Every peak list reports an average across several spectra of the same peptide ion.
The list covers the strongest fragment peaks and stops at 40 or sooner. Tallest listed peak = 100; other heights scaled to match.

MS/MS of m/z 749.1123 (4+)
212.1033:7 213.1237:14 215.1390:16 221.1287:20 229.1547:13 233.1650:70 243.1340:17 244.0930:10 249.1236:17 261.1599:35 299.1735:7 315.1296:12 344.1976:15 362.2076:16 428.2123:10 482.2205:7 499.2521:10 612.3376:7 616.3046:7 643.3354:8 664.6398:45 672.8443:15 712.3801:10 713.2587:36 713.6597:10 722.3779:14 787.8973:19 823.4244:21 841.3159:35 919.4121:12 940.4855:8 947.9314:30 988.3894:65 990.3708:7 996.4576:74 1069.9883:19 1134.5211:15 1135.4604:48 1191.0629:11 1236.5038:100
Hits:
1. AQEVLATANEVADHADAFAELDYNIFR, 60%
Assignments:
212.1033 7 n/a
213.1237 14 n/a
215.1390 16 n/a
221.1287 20 n/a
229.1547 13 n/a
233.1650 70 n/a
243.1340 17 n/a
244.0930 10 n/a
249.1236 17 n/a
261.1599 35 n/a
299.1735 7 n/a
315.1296 12 n/a
344.1976 15 n/a
362.2076 16 n/a
428.2123 10 b(4)
482.2205 7 n/a
499.2521 10 n/a
612.3376 7 b(6)
616.3046 7 n/a
643.3354 8 n/a
664.6398 45 n/a
672.8443 15 n/a
712.3801 10 y(5)
713.2587 36 n/a
713.6597 10 n/a
722.3779 14 n/a
787.8973 19 n/a
823.4244 21 n/a
841.3159 35 n/a
919.4121 12 n/a
940.4855 8 y(7)
947.9314 30 n/a
988.3894 65 n/a
990.3708 7 n/a
996.4576 74 n/a
1069.9883 19 n/a
1134.5211 15 n/a
1135.4604 48 n/a
1191.0629 11 n/a
1236.5038 100 n/a

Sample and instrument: Biological source: Escherichia coli. Fragmentation type: HCD.